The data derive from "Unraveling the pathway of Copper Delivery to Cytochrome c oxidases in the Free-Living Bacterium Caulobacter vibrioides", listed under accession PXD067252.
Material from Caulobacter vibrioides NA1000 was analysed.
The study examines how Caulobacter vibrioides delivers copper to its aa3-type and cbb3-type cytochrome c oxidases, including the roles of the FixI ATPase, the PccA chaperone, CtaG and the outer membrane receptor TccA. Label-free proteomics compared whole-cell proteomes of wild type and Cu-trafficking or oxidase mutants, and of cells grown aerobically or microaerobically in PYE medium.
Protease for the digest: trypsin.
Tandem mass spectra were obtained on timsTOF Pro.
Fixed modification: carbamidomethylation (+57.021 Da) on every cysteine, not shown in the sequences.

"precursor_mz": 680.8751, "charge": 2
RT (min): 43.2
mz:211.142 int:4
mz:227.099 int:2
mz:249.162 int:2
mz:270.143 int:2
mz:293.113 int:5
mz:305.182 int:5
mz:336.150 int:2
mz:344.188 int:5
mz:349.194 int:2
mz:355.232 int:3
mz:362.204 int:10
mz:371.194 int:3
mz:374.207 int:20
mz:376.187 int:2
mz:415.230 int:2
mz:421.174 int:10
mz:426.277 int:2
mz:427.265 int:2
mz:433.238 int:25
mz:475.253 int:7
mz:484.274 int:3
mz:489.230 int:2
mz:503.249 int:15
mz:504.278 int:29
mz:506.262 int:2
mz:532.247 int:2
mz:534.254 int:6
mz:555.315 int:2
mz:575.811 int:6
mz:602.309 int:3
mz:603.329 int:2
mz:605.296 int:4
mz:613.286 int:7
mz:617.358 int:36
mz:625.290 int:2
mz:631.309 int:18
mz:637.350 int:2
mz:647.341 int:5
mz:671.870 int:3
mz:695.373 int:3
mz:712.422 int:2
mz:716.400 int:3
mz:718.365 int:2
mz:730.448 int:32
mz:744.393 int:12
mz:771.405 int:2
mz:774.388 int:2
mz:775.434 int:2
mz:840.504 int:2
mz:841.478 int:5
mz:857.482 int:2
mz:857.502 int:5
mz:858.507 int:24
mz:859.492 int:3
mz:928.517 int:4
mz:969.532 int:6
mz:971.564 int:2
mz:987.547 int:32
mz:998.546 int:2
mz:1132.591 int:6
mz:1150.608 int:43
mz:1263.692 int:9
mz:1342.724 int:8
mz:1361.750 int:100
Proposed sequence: PLYEQLLAAGGTK
Certainty: 99%
Mass error: -3.1 ppm
Intensity explained: 69%
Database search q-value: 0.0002
Source protein: Oligoendopeptidase F (CCNA_03422, A0A0H3CEW3)
Protein positions: 547-559
Organism: Caulobacter vibrioides
Measured neutral mass: 1359.736 Da
Cleavage: one end was not made by the enzyme
Order not shown by the fragments: G11-K13
Labelled peaks:
- b2, 211.142
- int. YE, 293.113
- y3, 305.182
- y4-H2O, 344.188
- int. QLL, 355.232
- y4, 362.204
- int. EQL, 371.194
- b3, 374.207
- y5-H2O, 415.230
- int. YEQ, 421.174
- y5, 433.238
- a4, 475.253
- int. EQLL, 484.274
- b4, 503.249
- y6, 504.278
- int. LYEQ, 534.254
- y11++, 575.811
- y7, 617.358
- b5, 631.309
- prec-H2O++, 671.870
- a6, 716.400
- y8, 730.448
- b6, 744.393
- y9-H2O, 840.504
- y9-NH3, 841.478
- b7, 857.482
- y9, 858.507
- b8, 928.517
- y10-H2O, 969.532
- y10, 987.547
- y11-H2O, 1132.591
- y11, 1150.608
- y12, 1263.692